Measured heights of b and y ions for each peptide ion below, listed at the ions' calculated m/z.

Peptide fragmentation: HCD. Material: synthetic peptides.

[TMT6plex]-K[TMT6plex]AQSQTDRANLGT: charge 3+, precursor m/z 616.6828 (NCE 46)
120.066 210 y1
177.087 100 y2
294.218 400 b1^2
329.736 290 b2^2
393.766 569 b3^2
437.282 300 b4^2
501.311 500 b5^2
551.835 290 b6^2
587.428 140 b1
609.348 999 b7^2
631.352 579 y6
658.465 60 b2
687.399 80 b8^2
746.379 100 y7
779.939 110 b10^2
786.524 50 b3
873.556 40 b4
975.485 50 y9
1062.517 220 y10
1190.576 70 y11
1261.613 190 y12

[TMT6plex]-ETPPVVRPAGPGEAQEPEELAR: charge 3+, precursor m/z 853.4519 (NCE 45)
175.119 779 y1
246.156 140 y2
359.213 789 b1
460.260 999 b2
488.283 270 y4
504.806 40 b7^2
557.313 60 b3
617.361 80 b10^2
654.366 50 b4
694.398 70 b12^2
714.378 649 y6
753.434 260 b5
758.920 180 b13^2
794.438 60 b14^2
843.421 60 y7
852.503 80 b6
858.468 50 b15^2
922.989 40 b16^2
971.479 60 y8
1036.036 10 b18^2
1042.516 170 y9
1050.048 20 y20^2
1171.559 30 y10
1325.633 80 y12
1382.655 60 y13
1453.692 40 y14
1550.745 170 y15

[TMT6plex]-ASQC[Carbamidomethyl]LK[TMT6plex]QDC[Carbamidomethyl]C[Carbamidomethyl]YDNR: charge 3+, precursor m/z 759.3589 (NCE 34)
175.119 100 y1
289.162 999 y2
301.207 90 b1
388.239 30 b2
404.189 20 y3
516.298 30 b3
567.252 10 y4
573.839 140 b6^2
637.868 80 b7^2
676.329 30 b4
695.382 420 b8^2
727.283 20 y5
744.332 30 y9^2
775.397 50 b9^2
789.413 20 b5
800.874 20 y10^2
855.412 40 b10^2
880.889 20 y11^2
887.313 130 y6
936.944 30 b11^2
988.435 40 y13^2
994.457 440 b12^2
1002.340 20 y7
1051.479 70 b13^2
1130.399 20 y8

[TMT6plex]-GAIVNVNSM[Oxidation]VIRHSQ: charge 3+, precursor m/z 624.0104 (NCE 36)
147.076 120 y1
234.108 120 y2
287.192 20 b1
320.680 20 y5^2
358.229 190 b2
370.214 20 y6^2
371.167 80 y3
443.732 20 y7^2
471.313 809 b3
487.248 50 y8^2
527.268 160 y4
544.269 30 y9^2
570.381 579 b4
593.803 10 y10^2
640.353 220 y5
684.424 999 b5
739.421 190 y6
750.432 70 b12^2
783.493 170 b6
818.961 20 b13^2
862.477 10 b14^2
886.456 40 y7
897.536 60 b7
973.488 70 y8
984.568 20 b8
1087.531 70 y9